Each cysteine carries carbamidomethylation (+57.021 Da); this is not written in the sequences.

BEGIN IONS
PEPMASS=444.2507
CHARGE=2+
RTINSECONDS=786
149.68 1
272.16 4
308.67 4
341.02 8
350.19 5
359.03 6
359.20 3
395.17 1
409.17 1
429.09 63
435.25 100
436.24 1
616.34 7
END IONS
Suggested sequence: LGTPAATTR
Certainty: 90%
Mods: none; Error: -0.4 ppm; Explained intensity: 60%; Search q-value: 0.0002; Source protein: Serine hydroxymethyltransferase (glyA, P66803); Order taken from the database: L1-G2, P4-R9
Identified fragments:
y6 616.34
y6++ 308.67
y7++ 359.20
b3 272.16
y7-H2O++ 350.19
prec-H2O++ 435.25

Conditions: This sample is of Staphylococcus aureus origin. The proteins underwent trypsin digestion. Spectra were acquired by CID fragmentation; the instrument was LTQ Orbitrap.